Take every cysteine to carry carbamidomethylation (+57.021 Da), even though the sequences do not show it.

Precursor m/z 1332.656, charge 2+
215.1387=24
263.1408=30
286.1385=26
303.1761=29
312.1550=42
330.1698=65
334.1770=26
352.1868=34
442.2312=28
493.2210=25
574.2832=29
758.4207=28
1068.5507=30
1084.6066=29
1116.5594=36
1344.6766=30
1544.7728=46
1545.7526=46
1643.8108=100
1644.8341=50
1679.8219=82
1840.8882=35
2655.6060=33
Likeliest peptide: ESLYVEGSGVVEADIETQNVEIAGR [probable]
Chemical formula: C113H182N30O44; Monoisotopic mass: 2663.2926 Da; Explained intensity: 54%; Backbone bonds with an ion: 8 of 24; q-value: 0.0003; Protein: Bactofilin BacO (bacO, Q1D3H1); Location: 55-79
Ions assigned:
1643.8108  y15
330.1698  b3
1544.7728  y14
312.1550  b3-H2O
1116.5594  y10
263.1408  int YV
1344.6766  y12
303.1761  y3
574.2832  b5-H2O
758.4207  y7
286.1385  int VEG
493.2210  b4

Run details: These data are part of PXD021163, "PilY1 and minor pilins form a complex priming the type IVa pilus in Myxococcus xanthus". Species of origin: Myxococcus xanthus DK 1622. Sample details: strain: DK1622 derivative. Proteolysis was carried out with trypsin. Analysis was carried out on Q Exactive.